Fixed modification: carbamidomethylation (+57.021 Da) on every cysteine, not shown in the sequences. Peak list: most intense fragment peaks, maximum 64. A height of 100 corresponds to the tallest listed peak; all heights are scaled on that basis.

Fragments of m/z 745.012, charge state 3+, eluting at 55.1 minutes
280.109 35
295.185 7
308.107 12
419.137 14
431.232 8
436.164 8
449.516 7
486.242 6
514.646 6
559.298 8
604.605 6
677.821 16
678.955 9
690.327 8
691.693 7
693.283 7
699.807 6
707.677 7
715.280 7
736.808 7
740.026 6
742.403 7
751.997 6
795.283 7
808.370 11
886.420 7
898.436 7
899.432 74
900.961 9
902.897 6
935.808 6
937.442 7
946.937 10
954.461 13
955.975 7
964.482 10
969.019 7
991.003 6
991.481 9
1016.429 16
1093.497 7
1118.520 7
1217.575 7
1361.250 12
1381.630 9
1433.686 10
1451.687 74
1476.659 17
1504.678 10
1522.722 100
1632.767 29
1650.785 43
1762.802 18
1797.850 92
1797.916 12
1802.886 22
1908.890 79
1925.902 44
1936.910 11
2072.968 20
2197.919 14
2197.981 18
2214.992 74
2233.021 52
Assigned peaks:
ion	m/z
y3	431.232
y4	559.298
y9	1118.520
y10	1217.575
y11 2+	677.821
y12	1451.687
y13	1522.722
y14	1650.785
y15	1797.850
y15 2+	899.432
y16	1925.902
y17	2072.968
b2	308.107
b3	436.164
b8	1016.429
y12-H2O	1433.686
y14-H2O	1632.767
y16-NH3	1908.890
y16-H2O 2+	954.461
b3-NH3	419.137
b5-H2O	693.283
a2	280.109
Best candidate: CFQFQAPHVESDEVQHFK [almost certain]
PTMs: only the fixed ones; Elemental formula: C100H141N27O30S; Backbone bonds with an ion: 11 of 17; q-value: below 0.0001; Neutral mass: 2232.014 Da

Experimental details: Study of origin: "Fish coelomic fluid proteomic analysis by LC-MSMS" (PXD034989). Digestion protease: trypsin. Acquired on timsTOF Pro.